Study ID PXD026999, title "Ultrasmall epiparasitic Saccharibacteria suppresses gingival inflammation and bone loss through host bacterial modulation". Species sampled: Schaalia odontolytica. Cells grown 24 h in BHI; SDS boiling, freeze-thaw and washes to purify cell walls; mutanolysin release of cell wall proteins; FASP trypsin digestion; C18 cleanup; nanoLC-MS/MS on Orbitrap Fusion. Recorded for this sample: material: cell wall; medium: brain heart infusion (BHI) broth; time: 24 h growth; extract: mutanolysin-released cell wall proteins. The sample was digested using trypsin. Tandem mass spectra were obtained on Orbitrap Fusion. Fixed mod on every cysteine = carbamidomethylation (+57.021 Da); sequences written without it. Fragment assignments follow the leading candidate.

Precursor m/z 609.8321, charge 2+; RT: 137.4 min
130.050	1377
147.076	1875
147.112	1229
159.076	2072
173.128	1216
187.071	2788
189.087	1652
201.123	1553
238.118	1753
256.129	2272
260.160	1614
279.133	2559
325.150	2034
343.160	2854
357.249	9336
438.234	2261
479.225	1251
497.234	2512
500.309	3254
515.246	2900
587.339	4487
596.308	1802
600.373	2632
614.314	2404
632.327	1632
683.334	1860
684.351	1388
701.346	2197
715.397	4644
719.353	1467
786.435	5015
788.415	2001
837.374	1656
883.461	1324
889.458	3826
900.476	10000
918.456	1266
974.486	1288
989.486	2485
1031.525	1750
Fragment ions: 500.309 [y5]; 587.339 [y6 +S]; 189.087 [b2 +ST]; 632.327 [b7]; 719.353 [b8 +S]; 974.486 [b11 +PAS]; 343.160 [b4-H2O]; 515.246 [b6-H2O]; 614.314 [b7-H2O]; 701.346 [b8-H2O]; 238.118 [internal SPA-H2O]; 256.129 [internal SPA]
Best candidate: STTATAVSPASLL (confidence 0.85)
Formula: C52H91N13O20
Calculated mass: 1217.6503 Da
Precursor mass error: -0.6 ppm
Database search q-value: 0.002
Observed mass: 1217.650 Da